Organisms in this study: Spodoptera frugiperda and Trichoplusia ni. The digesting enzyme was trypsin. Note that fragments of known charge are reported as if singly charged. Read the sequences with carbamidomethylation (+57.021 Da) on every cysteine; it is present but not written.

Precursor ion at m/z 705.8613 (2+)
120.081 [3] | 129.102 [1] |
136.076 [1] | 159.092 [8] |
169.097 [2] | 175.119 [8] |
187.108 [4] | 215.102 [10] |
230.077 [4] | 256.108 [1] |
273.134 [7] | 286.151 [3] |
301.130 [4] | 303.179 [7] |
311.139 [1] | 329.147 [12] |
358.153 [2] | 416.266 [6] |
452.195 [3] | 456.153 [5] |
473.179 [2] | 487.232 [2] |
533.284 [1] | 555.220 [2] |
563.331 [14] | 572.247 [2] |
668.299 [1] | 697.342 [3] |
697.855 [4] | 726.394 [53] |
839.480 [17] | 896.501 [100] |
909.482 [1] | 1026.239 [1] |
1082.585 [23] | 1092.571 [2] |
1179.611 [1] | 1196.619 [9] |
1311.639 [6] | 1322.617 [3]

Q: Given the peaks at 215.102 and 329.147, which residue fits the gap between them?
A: Observed difference: 114.045. Matching residue: asparagine (N). Residue mass: 114.043.

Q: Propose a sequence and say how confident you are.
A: VDNWGIYFLQR (confidence 0.99)

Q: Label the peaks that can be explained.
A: Imm-F (120.08), Imm-Y (136.08), Imm-W (159.09), y1 (175.12), a2 (187.11), b2 (215.10), int. DN (230.08), int. NW-CO (273.13), y2-NH3 (286.15), int. NW (301.13), y2 (303.18), b3-H2O (311.14), b3 (329.15), int. NWG (358.15), y3 (416.27), int. DNWG (473.18), y8-NH3++ (533.28), b5-NH3 (555.22), y4 (563.33), b5 (572.25), b6-NH3 (668.30), parent-NH3++ (697.34), y5 (726.39), y6 (839.48), y7 (896.50), y8 (1082.59), y9-NH3 (1179.61), y9 (1196.62), y10 (1311.64)

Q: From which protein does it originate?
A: Centrosome-associated zinc finger protein CP190 (LOC126913077, A0A9R0F7F3, Spodoptera frugiperda), residues 9 to 19 (other genes whose proteins hold it: 2).

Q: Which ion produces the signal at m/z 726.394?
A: What appears at m/z 726.394 is y5, namely the last 5 residues (YFLQR), charge 1+.

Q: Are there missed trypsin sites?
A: No missed sites.